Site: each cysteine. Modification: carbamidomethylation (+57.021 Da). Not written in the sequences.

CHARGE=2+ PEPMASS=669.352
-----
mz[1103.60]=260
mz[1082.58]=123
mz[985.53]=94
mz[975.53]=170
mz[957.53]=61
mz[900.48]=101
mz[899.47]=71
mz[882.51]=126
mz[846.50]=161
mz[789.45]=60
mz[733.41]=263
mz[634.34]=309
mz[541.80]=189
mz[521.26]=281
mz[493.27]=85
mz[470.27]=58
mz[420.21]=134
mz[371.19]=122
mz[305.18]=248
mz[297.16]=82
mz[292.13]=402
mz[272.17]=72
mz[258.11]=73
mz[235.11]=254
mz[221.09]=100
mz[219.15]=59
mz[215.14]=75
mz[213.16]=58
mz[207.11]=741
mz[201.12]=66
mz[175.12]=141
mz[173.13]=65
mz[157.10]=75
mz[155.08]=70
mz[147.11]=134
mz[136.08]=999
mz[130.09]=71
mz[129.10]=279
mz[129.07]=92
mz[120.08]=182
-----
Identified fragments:
- 147.11: y1
- 305.18: y3
- 420.21: y4
- 521.26: y5
- 634.34: y6
- 733.41: y7
- 846.50: y8
- 975.53: y9
- 1103.60: y11
- 235.11: b2
- 292.13: b3
- 129.10: y1-18
- 130.09: y1-17
- 957.53: y9-18
- 900.48: b9-18
- 207.11: a2
- 129.07: int(GA)
- 213.16: int(LV)
- 215.14: int(LT)
- 221.09: int(YG)
- 258.11: int(GAE)
- 371.19: int(GAEL)
- 136.08: imm(Y)
Candidates:
1. AYGAELVLTDGTK 99%
Mods: none
Molecular formula: C59H96N14O21
Theoretical neutral mass: 1336.6874 Da
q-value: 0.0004

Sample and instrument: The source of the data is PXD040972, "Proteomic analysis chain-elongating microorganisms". Sample details: organism: Clostridium kluyveri-dominated enrichment culture; material: cell pellet; medium: mineral medium. The protein sample was treated with trypsin for digestion. Instrument = Q Exactive; fragmentation = HCD.